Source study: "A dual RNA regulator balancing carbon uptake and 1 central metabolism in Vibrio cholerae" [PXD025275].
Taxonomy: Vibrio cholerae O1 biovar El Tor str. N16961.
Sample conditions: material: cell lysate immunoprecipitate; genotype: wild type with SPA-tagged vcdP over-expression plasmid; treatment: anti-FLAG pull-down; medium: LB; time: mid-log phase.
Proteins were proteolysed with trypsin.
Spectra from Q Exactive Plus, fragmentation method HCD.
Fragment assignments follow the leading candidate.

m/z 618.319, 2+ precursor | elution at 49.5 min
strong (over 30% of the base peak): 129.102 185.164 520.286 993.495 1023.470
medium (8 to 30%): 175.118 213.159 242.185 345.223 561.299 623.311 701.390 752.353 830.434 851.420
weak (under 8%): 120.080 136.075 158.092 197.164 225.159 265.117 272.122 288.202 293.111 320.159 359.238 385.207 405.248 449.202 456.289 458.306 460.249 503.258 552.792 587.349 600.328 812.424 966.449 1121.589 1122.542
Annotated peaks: [(1023.470, "y9"), (185.164, "a2"), (851.420, "y7"), (752.353, "y6"), (175.118, "y1"), (623.311, "y5"), (242.185, "a3"), (213.159, "b2"), (345.223, "y3"), (136.075, "Imm-Y"), (272.122, "internal VGD"), (1122.542, "y10"), (966.449, "y8"), (265.117, "internal EY-CO"), (385.207, "b4"), (293.111, "internal EY"), (460.249, "y4"), (158.092, "y1-NH3"), (449.202, "internal YDVA")]
Candidate: LVGDVEYDVAR - 99%
Backbone bonds with an ion: 9 of 10 | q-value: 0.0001 | Protein match: Bifunctional protein FolD (folD, Q9KQQ6) | Residues: 240-250 | Precursor neutral mass: 1234.623 Da | Residues the ladder does not order: V9-A10